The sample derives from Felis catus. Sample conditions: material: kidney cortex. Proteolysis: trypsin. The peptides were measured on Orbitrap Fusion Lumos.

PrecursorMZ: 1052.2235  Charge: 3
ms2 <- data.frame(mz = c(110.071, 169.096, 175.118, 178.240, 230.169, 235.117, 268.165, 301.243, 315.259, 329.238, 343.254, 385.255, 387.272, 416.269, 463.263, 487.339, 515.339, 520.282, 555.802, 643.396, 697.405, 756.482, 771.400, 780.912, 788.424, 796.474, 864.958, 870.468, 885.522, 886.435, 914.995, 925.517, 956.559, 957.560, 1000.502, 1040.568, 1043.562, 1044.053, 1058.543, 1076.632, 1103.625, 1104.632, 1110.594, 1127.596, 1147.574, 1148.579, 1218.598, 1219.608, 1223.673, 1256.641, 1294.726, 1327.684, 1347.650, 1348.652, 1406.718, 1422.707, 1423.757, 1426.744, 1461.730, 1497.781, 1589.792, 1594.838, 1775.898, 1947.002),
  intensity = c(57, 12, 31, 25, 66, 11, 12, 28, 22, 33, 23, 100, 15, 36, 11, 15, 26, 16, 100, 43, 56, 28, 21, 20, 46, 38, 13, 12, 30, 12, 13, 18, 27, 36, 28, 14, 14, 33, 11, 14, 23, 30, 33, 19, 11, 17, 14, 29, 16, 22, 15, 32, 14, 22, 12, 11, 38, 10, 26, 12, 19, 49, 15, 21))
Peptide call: (+229.16)-IGPAEVENALAEHPAVAESAVVSSPDPIR
Assignment confidence: confident, 99%
Share of listed intensity explained: 47%
Bond coverage: 20 of 28
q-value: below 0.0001
Protein: medium-chain acyl-CoA ligase (ACSM1, A0ABI7Z394)
Protein's organism: Felis catus
Neutral mass: 3153.649 Da
Explained peaks: 175.118 (y(1)), 385.255 (y(3)), 771.400 (y(7)), 870.468 (y(8)), 1040.568 (y(10)), 1127.596 (y(11)), 1256.641 (y(12)), 1327.684 (y(13)), 1426.744 (y(14)), 1497.781 (y(15)), 1594.838 (y(16)), 1058.543 (y(21)^2+), 1406.718 (y(28)^2+), 343.254 (b(1)), 697.405 (b(5)), 796.474 (b(6)), 925.517 (b(7)), 1110.594 (b(9)), 1223.673 (b(10)), 1294.726 (b(11)), 1423.757 (b(12)), 780.912 (b(13)^2+), 864.958 (b(15)^2+), 315.259 (a(1)), 169.096 (internal PA), 235.117 (internal HP), 268.165 (internal PAV), 110.071 (imm(H)), 230.169 (intact tag)
Looks chimeric with: (+229.16)-VSVQLEAFPDNSAELVR [z=2] - 387.272 (y(3)), 416.269 (b(2)), 515.339 (b(3)), 643.396 (b(4)), 756.482 (b(5)), 788.424 (y(7)), 885.522 (b(6)), 956.559 (b(7)), 1000.502 (y(9)), 1103.625 (b(8)), 1147.574 (y(10)), 1347.650 (y(12))